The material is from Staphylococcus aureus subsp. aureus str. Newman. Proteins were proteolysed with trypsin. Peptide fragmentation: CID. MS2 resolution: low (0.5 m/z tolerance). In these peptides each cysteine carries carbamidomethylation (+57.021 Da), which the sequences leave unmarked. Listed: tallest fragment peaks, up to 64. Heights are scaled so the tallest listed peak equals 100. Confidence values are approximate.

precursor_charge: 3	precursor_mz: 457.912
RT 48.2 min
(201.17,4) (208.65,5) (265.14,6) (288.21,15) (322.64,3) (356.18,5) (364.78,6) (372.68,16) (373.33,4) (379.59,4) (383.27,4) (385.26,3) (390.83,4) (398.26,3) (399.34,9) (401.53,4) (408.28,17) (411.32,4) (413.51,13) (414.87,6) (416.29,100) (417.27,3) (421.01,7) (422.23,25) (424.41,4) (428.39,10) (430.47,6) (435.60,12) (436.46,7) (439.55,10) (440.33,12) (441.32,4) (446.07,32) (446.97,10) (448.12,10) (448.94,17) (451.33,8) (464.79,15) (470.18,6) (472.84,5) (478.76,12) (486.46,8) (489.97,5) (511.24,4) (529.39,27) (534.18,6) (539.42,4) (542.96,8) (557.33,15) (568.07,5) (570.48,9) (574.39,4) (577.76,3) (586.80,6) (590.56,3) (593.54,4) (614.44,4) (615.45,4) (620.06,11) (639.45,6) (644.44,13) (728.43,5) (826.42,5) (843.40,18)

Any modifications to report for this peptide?
The answer is no.

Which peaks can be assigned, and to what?
y2 +LR at 288.21; y3 +Q at 416.29; y4 +I at 529.39; y5 +D at 644.44; y7^2+ +GN at 408.28; y8^2+ +E at 472.84; y10^2+ +DI at 586.80; b5 at 557.33; b6 +G at 614.44; b7 +N at 728.43; b7^2+ at 364.78; b8 +D at 843.40; b8^2+ at 422.23; b9^2+ +I at 478.76; b10^2+ +Q at 542.96; y3-H2O at 398.26; y7-H2O^2+ or y3-NH3 at 399.34; b4 or y11-H2O^3+ at 428.39; y3 isotope at 417.27

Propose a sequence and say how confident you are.
AKDIEGNDIQLR
Est. probability: 99%

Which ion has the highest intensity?
It is y3 at m/z 416.29: the last 3 residues (QLR), charge 1+.